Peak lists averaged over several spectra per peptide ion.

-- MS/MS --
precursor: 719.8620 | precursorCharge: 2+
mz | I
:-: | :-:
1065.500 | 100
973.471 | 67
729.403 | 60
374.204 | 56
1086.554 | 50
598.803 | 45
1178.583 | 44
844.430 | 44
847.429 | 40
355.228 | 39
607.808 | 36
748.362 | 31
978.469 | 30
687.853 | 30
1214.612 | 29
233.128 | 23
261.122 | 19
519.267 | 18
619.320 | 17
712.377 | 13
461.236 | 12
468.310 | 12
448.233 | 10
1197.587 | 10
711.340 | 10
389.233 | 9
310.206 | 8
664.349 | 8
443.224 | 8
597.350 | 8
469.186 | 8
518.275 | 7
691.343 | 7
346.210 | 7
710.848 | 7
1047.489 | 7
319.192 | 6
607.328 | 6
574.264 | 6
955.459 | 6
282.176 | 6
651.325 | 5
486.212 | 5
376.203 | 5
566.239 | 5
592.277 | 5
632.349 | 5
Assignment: M[Oxidation]LISMVETELEK
Estimated probability: 0.99
Lower-ranked matches: none in contention
Modified residues: oxidation on M1; Molecular formula: C61H107N13O22S2
Ions assigned: 1065.50 = y9, 374.20 = b3, 1178.58 = y10, 847.43 = y7, 748.36 = y6, 978.47 = y8, 687.85 = parent-CH4SO++, 233.13 = a2, 261.12 = b2, 619.32 = y5, 461.24 = b4, 711.34 = parent-NH3++, 389.23 = y3, 310.21 = b3-CH4SO, 443.22 = b4-H2O, 518.28 = y4, 691.34 = b6, 346.21 = a3, 710.85 = parent-H2O++, 1047.49 = y9-H2O, 574.26 = b5-H2O, 592.28 = b5

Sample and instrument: Sample organism: Zea mays. Fragmented by CID.